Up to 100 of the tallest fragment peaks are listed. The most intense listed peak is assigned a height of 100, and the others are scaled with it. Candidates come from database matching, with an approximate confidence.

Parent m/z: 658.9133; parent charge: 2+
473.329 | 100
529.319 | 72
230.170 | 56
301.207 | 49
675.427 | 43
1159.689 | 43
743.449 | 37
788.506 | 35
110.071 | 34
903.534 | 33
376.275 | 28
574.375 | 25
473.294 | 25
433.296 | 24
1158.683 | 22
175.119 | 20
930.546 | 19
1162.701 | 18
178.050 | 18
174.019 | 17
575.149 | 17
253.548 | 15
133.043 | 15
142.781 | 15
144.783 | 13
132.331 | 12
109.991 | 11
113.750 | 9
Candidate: (tmt)-AIDITTPK(tmt)
Conf.: 0.99
Other contenders: none
Mods: a TMT 6/10/11-plex tag on the N-terminus and a TMT 6/10/11-plex tag on K8
Formula: C54[13C]8H107N11[15N]2O17
Monoisotopic mass: 1315.8117 Da
Explained intensity: 58%
Bond coverage: 7 of 7
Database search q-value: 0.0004
Source protein: PC4 and SFRS1-interacting protein (PSIP1, Q66T72)
Species: Felis catus
Neutral mass: 1315.812 Da
Peak identities:
ion	m/z
intact tag	230.17
b1	301.21
y1	376.28
y2	473.33
b3	529.32
y3	574.38
y4	675.43
b5	743.45
y5	788.51
y6	903.53

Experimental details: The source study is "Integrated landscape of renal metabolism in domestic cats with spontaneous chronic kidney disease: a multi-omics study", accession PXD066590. Species sampled: Felis catus. The sample: material: kidney medulla. The protease here was trypsin. MS used: Orbitrap Fusion Lumos.